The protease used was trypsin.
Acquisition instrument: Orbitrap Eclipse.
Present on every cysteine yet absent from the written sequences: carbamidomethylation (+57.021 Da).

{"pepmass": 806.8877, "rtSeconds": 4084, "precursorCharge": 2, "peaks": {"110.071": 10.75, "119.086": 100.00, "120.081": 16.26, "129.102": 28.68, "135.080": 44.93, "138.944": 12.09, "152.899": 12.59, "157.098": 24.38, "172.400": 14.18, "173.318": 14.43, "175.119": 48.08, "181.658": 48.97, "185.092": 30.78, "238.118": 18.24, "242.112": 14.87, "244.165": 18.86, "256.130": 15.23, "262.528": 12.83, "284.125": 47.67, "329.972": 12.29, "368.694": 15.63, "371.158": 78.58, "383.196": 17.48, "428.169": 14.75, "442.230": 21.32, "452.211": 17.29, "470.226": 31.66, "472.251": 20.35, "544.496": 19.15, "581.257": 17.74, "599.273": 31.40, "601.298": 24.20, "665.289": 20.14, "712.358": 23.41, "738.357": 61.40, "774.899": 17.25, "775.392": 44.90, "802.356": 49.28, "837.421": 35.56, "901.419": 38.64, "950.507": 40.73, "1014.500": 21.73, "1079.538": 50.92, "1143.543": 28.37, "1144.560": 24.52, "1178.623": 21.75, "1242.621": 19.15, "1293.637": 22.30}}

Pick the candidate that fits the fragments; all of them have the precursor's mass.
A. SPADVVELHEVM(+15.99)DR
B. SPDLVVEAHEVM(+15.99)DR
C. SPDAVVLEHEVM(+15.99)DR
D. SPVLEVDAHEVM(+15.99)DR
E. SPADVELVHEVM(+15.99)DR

E, peptide SPADVELVHEVM(+15.99)DR.

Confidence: 99%
Fragment assignments: Imm-H at 110.071, a(2) at 157.098, y(1) at 175.119, b(2) at 185.092, b(3)-18 at 238.118, b(3) at 256.130, internal-PAD at 284.125, b(4) at 371.158, internal-PADV at 383.196, a(5) at 442.230, b(5)-18 at 452.211, b(5) at 470.226, y(4)-64 at 472.251, b(6)-18 at 581.257, b(6) at 599.273, y(5)-64 at 601.298, y(5) at 665.289, b(7) at 712.358, y(6)-64 at 738.357, y(6) at 802.356, y(7)-64 at 837.421, y(7) at 901.419, y(8)-64 at 950.507, y(8) at 1014.500, y(9) at 1143.543, y(10)-64 at 1178.623, y(10) at 1242.621